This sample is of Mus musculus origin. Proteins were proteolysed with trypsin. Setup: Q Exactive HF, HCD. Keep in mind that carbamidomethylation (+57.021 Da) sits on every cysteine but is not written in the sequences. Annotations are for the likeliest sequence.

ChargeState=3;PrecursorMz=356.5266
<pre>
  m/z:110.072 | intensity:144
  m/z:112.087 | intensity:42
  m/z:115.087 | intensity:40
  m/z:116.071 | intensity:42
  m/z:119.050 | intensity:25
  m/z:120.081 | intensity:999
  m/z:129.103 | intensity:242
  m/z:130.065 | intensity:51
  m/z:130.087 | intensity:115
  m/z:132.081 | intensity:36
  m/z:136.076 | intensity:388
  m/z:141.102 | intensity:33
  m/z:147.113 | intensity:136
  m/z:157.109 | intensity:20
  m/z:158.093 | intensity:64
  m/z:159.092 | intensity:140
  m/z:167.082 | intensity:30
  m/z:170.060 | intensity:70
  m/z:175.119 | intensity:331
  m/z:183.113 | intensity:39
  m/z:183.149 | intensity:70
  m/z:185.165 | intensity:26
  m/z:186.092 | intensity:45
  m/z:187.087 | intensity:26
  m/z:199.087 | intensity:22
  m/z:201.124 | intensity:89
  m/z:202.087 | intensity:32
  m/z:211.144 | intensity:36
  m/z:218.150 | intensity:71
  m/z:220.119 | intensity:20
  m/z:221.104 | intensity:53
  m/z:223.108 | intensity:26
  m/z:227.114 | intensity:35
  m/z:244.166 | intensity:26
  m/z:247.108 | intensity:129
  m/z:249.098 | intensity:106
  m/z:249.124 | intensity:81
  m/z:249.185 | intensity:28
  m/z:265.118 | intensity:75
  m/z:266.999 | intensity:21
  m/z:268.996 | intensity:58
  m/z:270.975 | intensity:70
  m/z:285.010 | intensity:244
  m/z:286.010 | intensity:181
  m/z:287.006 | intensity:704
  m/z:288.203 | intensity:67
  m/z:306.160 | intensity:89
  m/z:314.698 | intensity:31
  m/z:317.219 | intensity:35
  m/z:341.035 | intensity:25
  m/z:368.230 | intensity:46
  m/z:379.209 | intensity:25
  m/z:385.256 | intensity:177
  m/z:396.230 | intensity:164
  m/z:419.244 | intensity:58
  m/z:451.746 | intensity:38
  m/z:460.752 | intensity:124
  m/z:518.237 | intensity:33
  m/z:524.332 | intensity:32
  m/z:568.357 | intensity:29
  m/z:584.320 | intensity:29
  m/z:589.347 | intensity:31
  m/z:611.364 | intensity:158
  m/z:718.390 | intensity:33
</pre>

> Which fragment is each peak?
175.12 [y1 +R]; 288.20 [y2 +I]; 385.26 [y3 +P]; 314.70 [y5 2+ +SR]; 396.23 [y6 2+ +Y]; 460.75 [y7 2+ +E]; 157.11 [y1-H2O]; 158.09 [y1-NH3]; 368.23 [y3-NH3]; 524.33 [y4-NH3]; 611.36 [y5-NH3]; 451.75 [y7-H2O 2+]; 249.12 [a2]; 183.15 [internal-PI-CO]; 211.14 [internal-PI]; 112.09 [R-NH3 immonium]; 120.08 [F immonium]; 136.08 [Y immonium]

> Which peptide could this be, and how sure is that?
FEYSRPIR [high]

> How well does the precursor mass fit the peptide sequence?
The error is +1.9 ppm, given a calculated m/z of 356.5259.

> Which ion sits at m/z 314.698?
Ion y5 2+ is the peak at m/z 314.698: the last 5 residues (SRPIR), charge 2+.

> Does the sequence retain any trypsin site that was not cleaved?
Count: 0.

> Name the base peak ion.
m/z 120.081 is assigned as F immonium, that is, the immonium ion of phenylalanine.